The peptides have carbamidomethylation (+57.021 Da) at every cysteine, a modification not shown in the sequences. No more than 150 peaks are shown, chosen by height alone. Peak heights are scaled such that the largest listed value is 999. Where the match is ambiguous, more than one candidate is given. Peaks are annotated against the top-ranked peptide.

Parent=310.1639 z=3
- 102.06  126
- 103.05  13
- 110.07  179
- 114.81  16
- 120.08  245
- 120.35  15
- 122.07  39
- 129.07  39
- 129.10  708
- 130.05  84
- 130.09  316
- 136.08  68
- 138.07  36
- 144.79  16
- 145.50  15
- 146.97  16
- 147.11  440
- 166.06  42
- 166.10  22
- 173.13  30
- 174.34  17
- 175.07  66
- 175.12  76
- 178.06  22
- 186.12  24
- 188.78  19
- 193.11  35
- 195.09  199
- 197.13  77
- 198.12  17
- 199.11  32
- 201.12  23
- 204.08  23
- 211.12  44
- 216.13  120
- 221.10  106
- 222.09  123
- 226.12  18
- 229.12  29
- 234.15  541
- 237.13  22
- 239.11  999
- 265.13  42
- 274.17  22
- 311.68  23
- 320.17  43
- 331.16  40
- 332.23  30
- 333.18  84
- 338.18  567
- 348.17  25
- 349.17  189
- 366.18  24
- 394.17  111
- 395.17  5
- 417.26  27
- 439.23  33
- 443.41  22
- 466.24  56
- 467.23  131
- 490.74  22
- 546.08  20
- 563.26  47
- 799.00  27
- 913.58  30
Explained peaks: 239.11: b2; 129.10: y1-H2O; 338.18: b3; 234.15: y2; 147.11: y1; 130.09: y1-NH3; 349.17: y3; 110.07: imm H; 467.23: b4; 102.06: imm E; 216.13: y2-H2O; 221.10: b2-H2O; 211.12: a2; 320.17: b3-H2O; 331.16: y3-H2O; 439.23: a4; 229.12: internal VE; 348.17: internal HVE-H2O; 366.18: internal HVE; 201.12: internal VE-CO; 237.13: internal HV
Hits: {"THVEIDSK": "almost certain, 99%"}
Formula: C39H65N11O15 | Calculated mass: 927.4662 Da | Explained intensity: 70% | Bonds covered: 6 of 7 | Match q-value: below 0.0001 | Protein: Serine hydroxymethyltransferase (glyA, A0A0B7GS79) | Position in protein: 461-468 | Residues the ladder does not order: T1-H2

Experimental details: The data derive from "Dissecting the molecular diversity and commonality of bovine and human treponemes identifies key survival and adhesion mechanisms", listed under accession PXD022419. Conditions of this sample: material: cell pellet. The sample was digested using trypsin. Data were collected on Q Exactive.